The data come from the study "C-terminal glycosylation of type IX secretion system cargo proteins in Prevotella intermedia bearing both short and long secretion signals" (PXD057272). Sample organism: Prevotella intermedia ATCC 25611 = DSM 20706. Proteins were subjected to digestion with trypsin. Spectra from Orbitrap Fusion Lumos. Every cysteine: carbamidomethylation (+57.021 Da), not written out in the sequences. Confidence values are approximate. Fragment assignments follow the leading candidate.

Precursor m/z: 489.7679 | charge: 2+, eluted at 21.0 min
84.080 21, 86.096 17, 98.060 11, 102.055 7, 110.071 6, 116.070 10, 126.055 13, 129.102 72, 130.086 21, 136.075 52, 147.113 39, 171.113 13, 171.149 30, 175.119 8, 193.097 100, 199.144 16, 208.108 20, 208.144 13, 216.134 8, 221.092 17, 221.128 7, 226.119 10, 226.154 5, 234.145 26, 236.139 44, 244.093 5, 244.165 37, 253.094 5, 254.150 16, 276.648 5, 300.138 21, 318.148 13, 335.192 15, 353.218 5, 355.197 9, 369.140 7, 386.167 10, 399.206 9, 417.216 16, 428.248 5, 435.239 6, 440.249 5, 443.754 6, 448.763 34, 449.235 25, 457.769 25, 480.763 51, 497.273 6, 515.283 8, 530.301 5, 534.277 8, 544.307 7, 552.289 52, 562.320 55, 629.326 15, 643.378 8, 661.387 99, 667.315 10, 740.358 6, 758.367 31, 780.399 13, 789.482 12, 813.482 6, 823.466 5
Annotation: 661.387 y6, 129.102 y1-H2O, 562.320 y5, 480.763 p-H2O^2, 147.113 y1, 234.145 y2, 449.235 y4, 457.769 p-CH4SO^2, 84.080 imm K-NH3, 130.086 y1-NH3, 300.138 b2-H2O, 86.096 imm L/I, 254.150 b2-CH4SO, 417.216 b3, 335.192 y3, 318.148 b2, 789.482 y7, 399.206 b3-H2O, 216.134 y2-H2O, 643.378 y6-H2O, 544.307 y5-H2O, 428.248 int VINT, 530.301 b4, 353.218 b3-CH4SO
Best hit: (ac)-M(ox)KVINTSK - 99%
Mods: acetylation on the N-terminus and oxidation on M1
Theoretical neutral mass: 977.5216 Da
Precursor mass error: -0.3 ppm
Bond coverage: 7 of 7
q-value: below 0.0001
Measured neutral mass: 977.521 Da